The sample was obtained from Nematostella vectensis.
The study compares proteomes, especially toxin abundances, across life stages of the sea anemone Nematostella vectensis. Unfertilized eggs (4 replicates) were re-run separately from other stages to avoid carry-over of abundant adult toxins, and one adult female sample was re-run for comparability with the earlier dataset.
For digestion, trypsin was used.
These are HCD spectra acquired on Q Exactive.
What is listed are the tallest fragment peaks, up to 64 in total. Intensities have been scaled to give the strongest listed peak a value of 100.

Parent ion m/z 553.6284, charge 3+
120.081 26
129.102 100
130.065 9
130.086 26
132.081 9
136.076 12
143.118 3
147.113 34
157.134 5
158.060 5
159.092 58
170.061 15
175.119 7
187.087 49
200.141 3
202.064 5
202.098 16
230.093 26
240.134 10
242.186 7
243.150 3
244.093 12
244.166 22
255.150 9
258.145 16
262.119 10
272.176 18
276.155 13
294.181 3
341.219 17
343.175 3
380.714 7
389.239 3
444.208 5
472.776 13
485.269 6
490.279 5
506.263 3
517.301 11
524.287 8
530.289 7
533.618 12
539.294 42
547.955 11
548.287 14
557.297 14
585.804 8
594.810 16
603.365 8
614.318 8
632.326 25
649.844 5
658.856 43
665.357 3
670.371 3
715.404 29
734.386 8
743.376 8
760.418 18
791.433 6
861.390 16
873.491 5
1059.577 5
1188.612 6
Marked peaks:
129.102	y1-H2O+
130.086	y1-NH3+
147.113	y1+
159.092	immonium W
202.098	a1+
230.093	b1+
242.186	int. LK
244.093	int. DQ
258.145	y2-H2O+
276.155	y2+
343.175	b2+
380.714	y6++
389.239	y3+
444.208	int. KEDA
472.776	y8++
485.269	int. LKDQ
517.301	y4+
530.289	y9++
547.955	p-NH3+++
548.287	p-NH3+++ M+1
585.804	y10-H2O++
594.810	y10++
614.318	y5-H2O+
632.326	y5+
649.844	y11-H2O++
658.856	y11++
715.404	y12++
760.418	y6+
1059.577	y9+
1188.612	y10+
Likeliest peptide: (carb)-WLKEDALKDQIEK (85%)
Elemental formula: C74H119N19O24 | Explained intensity: 59% | Source protein: Histidine kinase/HSP90-like ATPase domain-containing protein (NEMVEDRAFT_v1g181671, A7RT97) | Residues: 638-650 | Observed mass: 1657.863 Da | Residues the ladder does not order: A6-L7